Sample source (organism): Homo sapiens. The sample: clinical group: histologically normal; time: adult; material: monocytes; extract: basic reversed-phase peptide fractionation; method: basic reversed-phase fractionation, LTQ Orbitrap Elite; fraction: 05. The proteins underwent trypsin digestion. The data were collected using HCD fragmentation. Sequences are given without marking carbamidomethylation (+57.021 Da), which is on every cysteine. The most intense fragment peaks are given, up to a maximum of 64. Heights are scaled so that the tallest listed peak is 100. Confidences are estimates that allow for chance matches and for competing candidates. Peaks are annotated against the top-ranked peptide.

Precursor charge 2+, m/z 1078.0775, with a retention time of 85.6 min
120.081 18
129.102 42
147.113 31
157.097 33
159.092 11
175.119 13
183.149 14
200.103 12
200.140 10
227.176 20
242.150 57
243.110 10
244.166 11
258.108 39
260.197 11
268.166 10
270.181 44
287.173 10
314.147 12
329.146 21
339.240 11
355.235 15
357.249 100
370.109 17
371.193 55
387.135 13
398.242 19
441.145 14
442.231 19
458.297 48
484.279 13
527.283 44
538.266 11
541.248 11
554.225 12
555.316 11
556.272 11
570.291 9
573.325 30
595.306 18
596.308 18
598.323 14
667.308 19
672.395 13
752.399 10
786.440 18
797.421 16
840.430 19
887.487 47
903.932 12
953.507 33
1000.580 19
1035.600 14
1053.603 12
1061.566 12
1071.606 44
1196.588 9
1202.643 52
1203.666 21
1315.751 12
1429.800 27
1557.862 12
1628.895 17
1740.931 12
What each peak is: {"129.10": "a1", "147.11": "y1", "157.10": "b1", "200.10": "int. AQ", "242.15": "int. LQ", "243.11": "int. QN", "258.11": "int. QE", "260.20": "y2", "270.18": "b2", "314.15": "int. AQN", "329.15": "int. QEA", "339.24": "y3-H2O", "357.25": "y3", "371.19": "int. LQE", "398.24": "b3", "442.23": "int. LQEA", "458.30": "y4", "527.28": "b4", "555.32": "y5-H2O", "573.33": "y5", "598.32": "b5", "672.40": "y6", "786.44": "y7", "840.43": "b7", "887.49": "y8", "953.51": "b8", "1000.58": "y9", "1053.60": "y10-H2O", "1071.61": "y10", "1202.64": "y11", "1315.75": "y12", "1628.90": "y15"}
Candidates, best first: {"[Carbamyl]-ILQEAQNLMALTNVDTPLK": "very strong, 99%"}
Elemental formula: C93H159N25O31S
Mass error: +2.3 ppm
Share of listed intensity explained: 68%
Bonds covered: 17 of 18
Precursor neutral mass: 2154.140 Da